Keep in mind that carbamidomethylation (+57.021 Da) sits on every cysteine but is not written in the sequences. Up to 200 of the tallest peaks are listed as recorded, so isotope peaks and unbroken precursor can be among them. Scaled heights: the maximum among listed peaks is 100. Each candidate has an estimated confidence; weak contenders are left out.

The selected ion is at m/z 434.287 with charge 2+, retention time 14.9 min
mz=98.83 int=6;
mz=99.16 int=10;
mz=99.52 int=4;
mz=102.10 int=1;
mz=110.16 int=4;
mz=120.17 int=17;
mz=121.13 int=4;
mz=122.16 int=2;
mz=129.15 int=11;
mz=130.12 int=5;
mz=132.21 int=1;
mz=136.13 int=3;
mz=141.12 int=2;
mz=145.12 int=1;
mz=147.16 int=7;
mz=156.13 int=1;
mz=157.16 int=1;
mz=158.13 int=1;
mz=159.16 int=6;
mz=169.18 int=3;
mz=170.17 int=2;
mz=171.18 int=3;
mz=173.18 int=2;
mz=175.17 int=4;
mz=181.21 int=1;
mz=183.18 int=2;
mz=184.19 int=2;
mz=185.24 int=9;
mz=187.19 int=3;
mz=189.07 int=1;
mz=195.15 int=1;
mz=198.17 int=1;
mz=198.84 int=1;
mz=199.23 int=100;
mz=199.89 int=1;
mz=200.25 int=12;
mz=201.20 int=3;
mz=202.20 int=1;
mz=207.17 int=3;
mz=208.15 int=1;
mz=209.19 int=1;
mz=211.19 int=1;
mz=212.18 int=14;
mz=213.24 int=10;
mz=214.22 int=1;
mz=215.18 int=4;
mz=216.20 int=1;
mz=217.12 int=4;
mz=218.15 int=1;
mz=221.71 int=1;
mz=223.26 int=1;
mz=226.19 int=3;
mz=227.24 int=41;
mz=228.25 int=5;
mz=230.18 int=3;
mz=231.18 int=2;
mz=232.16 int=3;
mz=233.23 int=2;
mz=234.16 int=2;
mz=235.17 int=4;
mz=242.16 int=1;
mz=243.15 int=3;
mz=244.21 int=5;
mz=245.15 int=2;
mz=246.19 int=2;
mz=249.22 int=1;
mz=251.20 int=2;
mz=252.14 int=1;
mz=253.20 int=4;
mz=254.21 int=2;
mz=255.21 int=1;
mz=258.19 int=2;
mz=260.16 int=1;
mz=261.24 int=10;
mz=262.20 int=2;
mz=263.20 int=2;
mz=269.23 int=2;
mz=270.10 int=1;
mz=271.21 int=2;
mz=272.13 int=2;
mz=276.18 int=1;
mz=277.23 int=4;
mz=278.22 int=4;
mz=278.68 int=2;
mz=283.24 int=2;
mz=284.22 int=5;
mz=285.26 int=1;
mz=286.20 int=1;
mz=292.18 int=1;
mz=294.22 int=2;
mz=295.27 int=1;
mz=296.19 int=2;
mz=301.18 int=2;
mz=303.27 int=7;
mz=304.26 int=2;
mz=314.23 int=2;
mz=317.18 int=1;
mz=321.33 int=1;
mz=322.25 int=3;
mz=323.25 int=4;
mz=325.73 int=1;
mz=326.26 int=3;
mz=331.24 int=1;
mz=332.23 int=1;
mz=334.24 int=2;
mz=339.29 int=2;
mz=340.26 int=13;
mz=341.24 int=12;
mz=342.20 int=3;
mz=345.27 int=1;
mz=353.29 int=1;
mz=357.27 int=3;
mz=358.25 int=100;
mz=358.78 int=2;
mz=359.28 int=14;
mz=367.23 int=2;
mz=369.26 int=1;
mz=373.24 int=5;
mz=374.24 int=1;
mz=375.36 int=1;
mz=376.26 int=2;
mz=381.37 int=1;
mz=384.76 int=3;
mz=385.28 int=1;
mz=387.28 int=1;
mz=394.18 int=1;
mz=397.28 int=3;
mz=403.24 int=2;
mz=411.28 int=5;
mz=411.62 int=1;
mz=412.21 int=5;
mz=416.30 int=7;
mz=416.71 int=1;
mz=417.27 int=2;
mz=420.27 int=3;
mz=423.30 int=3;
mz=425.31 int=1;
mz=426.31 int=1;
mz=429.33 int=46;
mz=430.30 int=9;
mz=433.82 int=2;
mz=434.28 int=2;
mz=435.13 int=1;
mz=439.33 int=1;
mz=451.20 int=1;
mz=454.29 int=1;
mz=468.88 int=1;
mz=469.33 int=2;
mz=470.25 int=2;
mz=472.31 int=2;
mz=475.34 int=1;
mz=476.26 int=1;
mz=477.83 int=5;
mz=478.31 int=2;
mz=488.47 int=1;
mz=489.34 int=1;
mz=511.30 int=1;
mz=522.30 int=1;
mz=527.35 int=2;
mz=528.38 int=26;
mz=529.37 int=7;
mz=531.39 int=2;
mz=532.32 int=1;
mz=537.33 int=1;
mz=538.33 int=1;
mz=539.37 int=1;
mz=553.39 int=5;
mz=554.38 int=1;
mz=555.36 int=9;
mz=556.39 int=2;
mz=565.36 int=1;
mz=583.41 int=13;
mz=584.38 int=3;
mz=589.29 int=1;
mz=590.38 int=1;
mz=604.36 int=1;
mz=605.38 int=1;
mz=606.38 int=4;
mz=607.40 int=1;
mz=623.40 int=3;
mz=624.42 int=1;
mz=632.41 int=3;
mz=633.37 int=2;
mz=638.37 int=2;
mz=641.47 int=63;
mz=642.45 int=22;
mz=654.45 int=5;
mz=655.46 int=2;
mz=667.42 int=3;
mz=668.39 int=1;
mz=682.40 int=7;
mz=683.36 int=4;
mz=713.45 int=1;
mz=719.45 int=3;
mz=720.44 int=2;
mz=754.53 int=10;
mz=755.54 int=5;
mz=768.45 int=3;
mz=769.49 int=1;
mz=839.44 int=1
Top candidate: IIIVAPNK
ID confidence: very strong
Calculated mass: 866.5589 Da
Matched intensity: 49%
Backbone bonds with an ion: 7 of 7
Stretches of unproven order: none
Ions assigned:
y1-H2O 129.15
y1 147.16
a2 199.23
b2 227.24
y2-NH3 244.21
y2 261.24
b3-H2O 322.25
b3 or y3-H2O 340.26
y3 358.25
y4 429.33
y4 isotope 430.30
y5 528.38
y5 isotope 529.37
y6 641.47
y6 isotope 642.45
y7 754.53
y7 isotope 755.54

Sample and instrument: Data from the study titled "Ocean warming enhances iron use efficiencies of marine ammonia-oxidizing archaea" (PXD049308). Taxonomy: Nitrosopumilus maritimus SCM1. Conditions of this sample: strain: SCM1; material: whole cells; medium: trace metal clean medium with 1 mM ammonia. The proteins were cleaved with trypsin. The measurements were made on Orbitrap Fusion. The fragment scans are low resolution (about ±0.5 m/z).